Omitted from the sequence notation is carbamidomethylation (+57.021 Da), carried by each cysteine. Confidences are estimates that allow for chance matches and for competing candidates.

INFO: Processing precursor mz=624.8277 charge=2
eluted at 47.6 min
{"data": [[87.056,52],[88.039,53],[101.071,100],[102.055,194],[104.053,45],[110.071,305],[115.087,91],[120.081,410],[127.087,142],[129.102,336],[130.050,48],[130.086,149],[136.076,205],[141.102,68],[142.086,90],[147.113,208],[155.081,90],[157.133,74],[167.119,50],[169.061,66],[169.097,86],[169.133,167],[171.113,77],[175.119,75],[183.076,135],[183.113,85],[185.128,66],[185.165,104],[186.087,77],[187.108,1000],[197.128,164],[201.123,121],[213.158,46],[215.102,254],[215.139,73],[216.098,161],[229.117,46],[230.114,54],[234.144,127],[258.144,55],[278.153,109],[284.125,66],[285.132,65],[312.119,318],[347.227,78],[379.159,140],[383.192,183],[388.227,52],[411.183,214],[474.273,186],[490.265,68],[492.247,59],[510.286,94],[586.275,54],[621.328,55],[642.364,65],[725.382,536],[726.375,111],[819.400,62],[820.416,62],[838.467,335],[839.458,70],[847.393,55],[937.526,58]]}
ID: [Gln->pyro-Glu]-QAEVISQYLSK (confident, 99%)
PTMs: cyclisation to pyroglutamate on the N-terminus | Elemental formula: C56H89N13O19 | Intensity explained: 42% | Source protein: Single-stranded DNA-binding protein (HMP0721_1845, E6MIL0) | Location: 55-65 | Measured neutral mass: 1247.641 Da | Order not fixed by the main ion series: Q1-A2, S6-Q7
Fragment matches: immonium Q = 101.071; immonium E = 102.055; y1-H2O = 129.102; y1-NH3 = 130.086; immonium Y = 136.076; y1 = 147.113; a2 = 155.081; b2 = 183.076; y2 = 234.144; a3 = 284.125; b3 = 312.119; y3 = 347.227; int SQY = 379.159; a4 = 383.192; b4 = 411.183; int ISQY = 492.247; y4 = 510.286; y5-NH3 = 621.328; y6 = 725.382; y7 = 838.467; y8 = 937.526

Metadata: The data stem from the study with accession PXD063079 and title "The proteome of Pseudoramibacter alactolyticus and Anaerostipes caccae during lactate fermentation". The study covers Anaerostipes caccae and Pseudoramibacter alactolyticus. Experimental condition: material: cells; time: mid-exponential phase. Proteins were proteolysed with trypsin. Fragmentation by HCD; spectra measured on Q Exactive.